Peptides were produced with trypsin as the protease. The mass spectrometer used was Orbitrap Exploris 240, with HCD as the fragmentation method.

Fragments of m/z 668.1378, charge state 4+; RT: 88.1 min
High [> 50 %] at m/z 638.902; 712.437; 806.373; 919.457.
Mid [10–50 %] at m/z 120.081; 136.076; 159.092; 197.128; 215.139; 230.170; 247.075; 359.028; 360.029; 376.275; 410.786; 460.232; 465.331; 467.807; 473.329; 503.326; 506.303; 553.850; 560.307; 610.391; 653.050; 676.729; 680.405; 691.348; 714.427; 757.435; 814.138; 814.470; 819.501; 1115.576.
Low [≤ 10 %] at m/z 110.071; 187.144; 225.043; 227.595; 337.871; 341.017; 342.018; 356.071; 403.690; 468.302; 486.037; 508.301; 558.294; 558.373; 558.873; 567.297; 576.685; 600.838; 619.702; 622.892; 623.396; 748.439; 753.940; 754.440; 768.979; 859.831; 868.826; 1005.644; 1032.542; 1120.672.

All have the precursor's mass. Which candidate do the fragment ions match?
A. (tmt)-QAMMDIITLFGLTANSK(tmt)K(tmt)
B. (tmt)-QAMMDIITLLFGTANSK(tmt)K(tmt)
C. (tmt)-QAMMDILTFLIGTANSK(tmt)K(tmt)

Candidate A. Matched b and y ions by option: 16 for A, 14 for B and 14 for C.

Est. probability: 99%
Peak labels: 376.28: y(1)+, 410.79: y(3)++, 467.81: y(4)++, 1005.64: y(5)+, 503.33: y(5)++, 553.85: y(6)++, 610.39: y(7)++, 638.90: y(8)++, 712.44: y(9)++, 768.98: y(10)++, 819.50: y(11)++, 560.31: b(3)+, 691.35: b(4)+, 806.37: b(5)+, 919.46: b(6)+, 1032.54: b(7)+, 1115.58: b(8)-H2O+, 187.14: int(IT-CO), 197.13: int(IT-H2O), 215.14: int(IT), 247.08: int(MD), 120.08: imm. F, 230.17: intact tag